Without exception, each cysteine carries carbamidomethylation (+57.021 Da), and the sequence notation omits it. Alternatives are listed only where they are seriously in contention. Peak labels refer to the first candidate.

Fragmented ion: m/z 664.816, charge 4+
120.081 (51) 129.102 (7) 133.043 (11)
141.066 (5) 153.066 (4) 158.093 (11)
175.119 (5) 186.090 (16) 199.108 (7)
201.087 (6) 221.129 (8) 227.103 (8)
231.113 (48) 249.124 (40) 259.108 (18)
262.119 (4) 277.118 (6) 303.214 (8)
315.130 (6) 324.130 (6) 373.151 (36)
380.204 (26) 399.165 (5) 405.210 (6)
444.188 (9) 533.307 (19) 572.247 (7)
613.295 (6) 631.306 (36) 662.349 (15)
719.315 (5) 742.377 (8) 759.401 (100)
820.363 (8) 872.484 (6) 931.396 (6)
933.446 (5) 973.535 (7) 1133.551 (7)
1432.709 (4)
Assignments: immonium F at 120.081; y1-H2O at 129.102; immonium C(cam) at 133.043; int. PE-CO at 199.108; int. AE at 201.087; int. PE at 227.103; a2 at 249.124; b2-H2O at 259.108; int. FN at 262.119; b2 at 277.118; y2 at 303.214; int. NAE at 315.130; int. HAD at 324.130; b3-H2O at 373.151; y6^2 at 380.204; b4-H2O at 444.188; y4 at 533.307; int. PETER at 613.295; y5 at 662.349; y6-NH3 at 742.377; y6 at 759.401; y7 at 872.484; y8 at 973.535; y12 at 1432.709
What it could be:
1. EFNAETFTFHADICTLPETERK [fairly confident, 90%]
Chemical formula: C117H174N30O39S
Theoretical neutral mass: 2655.2275 Da
Measured neutral mass: 2655.235 Da

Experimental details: enzyme=trypsin. Tandem mass spectra were obtained on Q Exactive by means of HCD fragmentation.